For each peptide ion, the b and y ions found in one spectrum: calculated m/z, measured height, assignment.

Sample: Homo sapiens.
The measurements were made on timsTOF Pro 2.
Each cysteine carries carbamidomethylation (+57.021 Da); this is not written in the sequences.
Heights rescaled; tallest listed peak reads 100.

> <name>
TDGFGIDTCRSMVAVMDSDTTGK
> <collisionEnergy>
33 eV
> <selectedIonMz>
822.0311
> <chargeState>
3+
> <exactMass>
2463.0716
Mass | Abundance | label
:-: | :-: | :-:
274.103 | 22 | b_3
421.172 | 38 | b_4
427.682 | 45 | y_8++
478.193 | 42 | b_5
521.257 | 29 | y_5
562.245 | 30 | b_10++
591.277 | 27 | b_6
605.761 | 28 | b_11++
608.289 | 21 | y_6
671.282 | 14 | b_12++
671.305 | 46 | y_13++
706.304 | 17 | b_7
720.816 | 53 | b_13++
723.316 | 29 | y_7
749.355 | 48 | y_14++
756.334 | 100 | b_14++
805.869 | 47 | b_15++
807.352 | 25 | b_8
854.356 | 57 | y_8
871.389 | 38 | b_16++
879.895 | 45 | y_16++
928.902 | 44 | b_17++
937.408 | 91 | y_17++
953.424 | 36 | y_9
993.950 | 20 | y_18++
1022.461 | 58 | y_19++
1024.462 | 33 | y_10
1095.995 | 53 | y_20++
1123.484 | 36 | b_10
1123.530 | 19 | y_11
1124.506 | 35 | y_21++
1130.980 | 42 | b_21++
1159.490 | 43 | b_22++
1182.019 | 47 | y_22++
1254.570 | 19 | y_12
1341.603 | 22 | y_13
1440.625 | 16 | b_13
1511.662 | 22 | b_14
//

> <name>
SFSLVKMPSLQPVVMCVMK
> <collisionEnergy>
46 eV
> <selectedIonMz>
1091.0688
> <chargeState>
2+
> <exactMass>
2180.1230
Mass | Abundance | label
:-: | :-: | :-:
534.292 | 48 | b_5
668.293 | 43 | y_5
767.361 | 40 | y_6
793.428 | 34 | b_7
963.482 | 45 | y_8
1090.597 | 100 | b_10
1091.541 | 68 | y_9
1218.655 | 15 | b_11
1388.710 | 48 | y_12
1519.750 | 48 | y_13
//

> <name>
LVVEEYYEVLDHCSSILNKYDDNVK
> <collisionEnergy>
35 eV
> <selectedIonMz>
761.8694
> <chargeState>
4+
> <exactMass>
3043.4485
Mass | Abundance | label
:-: | :-: | :-:
312.228 | 28 | b_3
360.224 | 25 | y_3
475.251 | 21 | y_4
570.313 | 15 | b_5
590.278 | 18 | y_5
611.327 | 37 | y_10++
654.843 | 31 | y_11++
733.377 | 33 | b_6
753.341 | 28 | y_6
778.375 | 30 | y_13++
825.379 | 17 | b_13++
846.904 | 32 | y_14++
881.436 | 9 | y_7
904.418 | 65 | y_15++
912.411 | 100 | b_15++
960.960 | 30 | y_16++
995.479 | 31 | y_8
1010.494 | 40 | y_17++
1025.495 | 19 | b_17++
1075.015 | 19 | y_18++
1082.517 | 14 | b_18++
1108.563 | 21 | y_9
1124.551 | 29 | b_9
1146.564 | 42 | b_19++
1156.547 | 29 | y_19++
1221.647 | 18 | y_10
1238.078 | 32 | y_20++
1302.600 | 27 | y_21++
1367.121 | 42 | y_22++
1395.711 | 18 | y_12
1416.655 | 7 | y_23++
//

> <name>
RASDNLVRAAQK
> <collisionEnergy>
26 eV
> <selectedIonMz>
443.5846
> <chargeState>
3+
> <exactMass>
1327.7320
Mass | Abundance | label
:-: | :-: | :-:
315.178 | 30 | b_3
430.204 | 56 | b_4
527.791 | 78 | b_10++
544.247 | 100 | b_5
591.821 | 66 | b_11++
756.400 | 40 | b_7
//

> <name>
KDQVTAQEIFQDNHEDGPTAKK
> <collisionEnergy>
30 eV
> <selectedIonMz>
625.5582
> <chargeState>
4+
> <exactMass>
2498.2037
Mass | Abundance | label
:-: | :-: | :-:
244.129 | 21 | b_2
286.656 | 33 | b_5++
346.245 | 17 | y_3
372.188 | 21 | b_3
386.203 | 36 | b_7++
447.293 | 19 | y_4
450.725 | 49 | b_8++
471.256 | 29 | b_4
491.751 | 27 | y_9++
507.267 | 30 | b_9++
544.345 | 20 | y_5
548.773 | 31 | y_10++
572.304 | 51 | b_5
580.801 | 37 | b_10++
601.367 | 21 | y_6
606.286 | 34 | y_11++
643.341 | 31 | b_6
670.315 | 42 | y_12++
716.394 | 18 | y_7
743.850 | 100 | y_13++
759.365 | 12 | b_13++
771.400 | 39 | b_7
800.392 | 28 | y_14++
845.436 | 21 | y_8
864.913 | 41 | y_15++
900.442 | 46 | b_8
928.942 | 22 | y_16++
964.461 | 30 | y_17++
982.495 | 9 | y_9
1013.526 | 21 | b_9
1014.985 | 35 | y_18++
1096.538 | 19 | y_10
1160.595 | 17 | b_10
1211.565 | 19 | y_11
1339.624 | 16 | y_12
1486.692 | 10 | y_13
//